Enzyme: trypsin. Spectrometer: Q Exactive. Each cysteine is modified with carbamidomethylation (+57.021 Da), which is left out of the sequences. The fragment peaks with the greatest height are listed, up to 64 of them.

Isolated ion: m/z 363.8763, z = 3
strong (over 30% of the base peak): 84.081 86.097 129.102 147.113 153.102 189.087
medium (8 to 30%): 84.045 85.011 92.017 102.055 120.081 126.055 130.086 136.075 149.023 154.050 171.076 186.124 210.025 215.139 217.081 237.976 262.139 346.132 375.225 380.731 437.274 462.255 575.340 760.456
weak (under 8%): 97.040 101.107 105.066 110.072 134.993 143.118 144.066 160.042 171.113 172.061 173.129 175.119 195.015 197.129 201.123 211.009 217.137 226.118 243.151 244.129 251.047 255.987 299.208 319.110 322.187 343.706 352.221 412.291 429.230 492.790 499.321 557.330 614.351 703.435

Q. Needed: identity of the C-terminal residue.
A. K, that is, lysine.

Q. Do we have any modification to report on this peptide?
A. No reportable modification.

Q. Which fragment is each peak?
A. Imm-L/I at 86.097, y1-H2O at 129.102, a2 at 189.087, Imm-K-NH3 at 84.081, y1 at 147.113, b2 at 217.081, y8++ at 437.274, y4 at 462.255, y5 at 575.340, internal GK at 186.124, y7 at 760.456, y7++ at 380.731, y1-NH3 at 130.086, y2 at 262.139, Imm-E at 102.055, y3 at 375.225, Imm-E-H2O at 84.045, y6++ at 352.221, y9-H2O++ at 492.790, internal LG-CO at 143.118, internal LS at 201.123, internal LS-CO at 173.129, internal LGK at 299.208, y5-H2O at 557.330, internal LG at 171.113, y6 at 703.435, y6-NH3++ at 343.706, y2-H2O at 244.129, internal LGKL at 412.291, Imm-K at 101.107

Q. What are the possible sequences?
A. SELGKLSLDK (confidence 99%)

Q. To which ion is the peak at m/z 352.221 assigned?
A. m/z 352.221 is labelled y6++, which refers to the last 6 residues (KLSLDK), charge 2+.

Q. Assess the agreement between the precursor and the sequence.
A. Compared with the calculated m/z (363.8765), the error amounts to -0.6 ppm.